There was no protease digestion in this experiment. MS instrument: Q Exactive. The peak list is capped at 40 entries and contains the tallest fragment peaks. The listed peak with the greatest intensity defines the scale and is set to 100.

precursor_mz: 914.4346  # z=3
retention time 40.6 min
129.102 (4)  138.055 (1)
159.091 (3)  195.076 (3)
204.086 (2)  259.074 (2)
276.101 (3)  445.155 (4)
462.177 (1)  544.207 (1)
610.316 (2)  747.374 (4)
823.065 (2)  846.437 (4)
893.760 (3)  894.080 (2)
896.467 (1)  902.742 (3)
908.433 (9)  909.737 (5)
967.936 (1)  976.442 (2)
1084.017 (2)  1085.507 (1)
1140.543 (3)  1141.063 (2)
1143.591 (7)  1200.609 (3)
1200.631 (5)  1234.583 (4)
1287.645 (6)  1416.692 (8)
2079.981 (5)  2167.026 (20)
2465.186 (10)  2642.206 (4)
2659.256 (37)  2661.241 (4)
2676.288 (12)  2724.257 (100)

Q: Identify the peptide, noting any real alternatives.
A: QM[+15.9949]WISKQEYDESGPSIVHRKC[+57.0215]F
Match probability: 99%

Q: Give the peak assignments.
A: y4 610.316 | y5 747.374 | y6 846.437 | y9 1143.591 | y10 1200.631 | y11 1287.645 | y12 1416.692 | y16 2+ 976.442 | y17 2079.981 | y18 2167.026 | y18 2+ 1084.017 | y19 2+ 1140.543 | b2 276.101 | b3 462.177 | y16-NH3 2+ 967.936 | b2-NH3 259.074 | b3-NH3 445.155 | parent-H2O 3+ 908.433 | immonium W 159.091